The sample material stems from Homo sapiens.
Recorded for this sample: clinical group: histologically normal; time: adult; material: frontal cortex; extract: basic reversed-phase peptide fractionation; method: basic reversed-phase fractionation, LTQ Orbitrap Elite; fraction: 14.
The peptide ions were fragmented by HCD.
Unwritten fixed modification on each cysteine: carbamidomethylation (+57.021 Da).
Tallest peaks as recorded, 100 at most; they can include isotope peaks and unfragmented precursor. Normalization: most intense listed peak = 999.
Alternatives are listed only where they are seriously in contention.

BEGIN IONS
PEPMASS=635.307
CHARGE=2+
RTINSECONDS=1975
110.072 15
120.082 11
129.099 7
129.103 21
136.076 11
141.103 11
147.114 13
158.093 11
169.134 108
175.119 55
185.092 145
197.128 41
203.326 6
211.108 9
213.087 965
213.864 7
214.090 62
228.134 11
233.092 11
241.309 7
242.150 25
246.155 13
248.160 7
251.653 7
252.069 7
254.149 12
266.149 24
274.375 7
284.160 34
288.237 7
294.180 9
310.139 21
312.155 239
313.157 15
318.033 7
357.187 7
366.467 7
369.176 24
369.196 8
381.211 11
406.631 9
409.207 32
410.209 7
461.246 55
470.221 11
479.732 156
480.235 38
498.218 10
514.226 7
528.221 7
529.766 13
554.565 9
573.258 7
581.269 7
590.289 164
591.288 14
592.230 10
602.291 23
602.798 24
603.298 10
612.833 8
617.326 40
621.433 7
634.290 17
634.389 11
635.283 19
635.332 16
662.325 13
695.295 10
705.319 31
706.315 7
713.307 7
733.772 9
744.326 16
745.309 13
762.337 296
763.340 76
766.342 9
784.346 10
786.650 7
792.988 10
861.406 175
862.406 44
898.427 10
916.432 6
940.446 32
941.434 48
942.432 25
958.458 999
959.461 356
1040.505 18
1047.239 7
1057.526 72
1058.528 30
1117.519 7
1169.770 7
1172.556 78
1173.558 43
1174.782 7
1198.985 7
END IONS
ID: PDVPVGDESQAR, probability 99%
Modifications: none | Molecular formula: C52H84N16O21 | Monoisotopic mass: 1268.5997 Da | Cleavages seen: 10 of 11 | Organism: Homo sapiens | Stretches of unproven order: S9-Q10
Interpreted peaks:
158.093: y1-17
169.134: internal VP-28
175.119: y1
185.092: a2
197.128: internal VP
213.087: b2
214.090: b2 13C
246.155: y2
254.149: internal PVG
284.160: a3
312.155: b3
313.157: b3 13C
357.187: y3-17
369.176: internal PVGD
381.211: a4
409.207: b4
410.209: b4 13C
461.246: y4
479.732: y9^2+
480.235: y9^2+ 13C
498.218: internal PVGDE
573.258: y5-17
590.289: y5
591.288: y5 13C
705.319: y6
744.326: y7-18
745.309: y7-17
762.337: y7
763.340: y7 13C
861.406: y8
862.406: y8 13C
940.446: y9-18
941.434: y9-17
942.432: y9-17 13C
958.458: y9
959.461: y9 13C
1040.505: y10-17
1057.526: y10
1058.528: y10 13C
1172.556: y11
1173.558: y11 13C